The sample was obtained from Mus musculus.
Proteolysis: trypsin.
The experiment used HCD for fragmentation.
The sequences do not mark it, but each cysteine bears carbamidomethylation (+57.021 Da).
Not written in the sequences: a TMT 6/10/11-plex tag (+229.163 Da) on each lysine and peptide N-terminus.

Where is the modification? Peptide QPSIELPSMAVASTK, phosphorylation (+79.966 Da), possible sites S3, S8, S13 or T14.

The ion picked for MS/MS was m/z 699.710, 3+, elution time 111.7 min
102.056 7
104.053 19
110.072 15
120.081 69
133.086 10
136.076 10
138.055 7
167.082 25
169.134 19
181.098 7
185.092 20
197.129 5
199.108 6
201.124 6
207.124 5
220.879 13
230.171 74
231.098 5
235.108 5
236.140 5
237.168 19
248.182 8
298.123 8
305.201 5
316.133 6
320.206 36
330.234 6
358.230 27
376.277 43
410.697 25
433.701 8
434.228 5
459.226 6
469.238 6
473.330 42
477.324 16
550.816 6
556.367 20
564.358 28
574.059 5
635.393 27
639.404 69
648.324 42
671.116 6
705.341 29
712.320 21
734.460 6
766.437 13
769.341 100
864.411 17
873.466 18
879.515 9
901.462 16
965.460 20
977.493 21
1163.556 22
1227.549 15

Putting the modification on S3 matches b5 at 864.411 and b6 at 977.493; putting it on S8 does not. The evidence from y3 at 564.358, y4 at 635.393 and b6 at 977.493 fits S3 and not S13. Localization to S3 is in line with y3 at 564.358, y4 at 635.393 and b6 at 977.493; localization to T14 is not. The modification is placed on S3, which gives QPS(+79.97)IELPSMAVASTK.

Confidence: very strong, 99%
Peak assignments:
mz,ion
102.06,imm. E
104.05,imm. M
230.17,cleaved tag
298.12,int PSM-H2O
316.13,int PSM
330.23,a1
358.23,b1
376.28,y1
477.32,y2
564.36,y3
635.39,y4
734.46,y5
766.44,b5-H3PO4
864.41,b5
879.52,b6-H3PO4
977.49,b6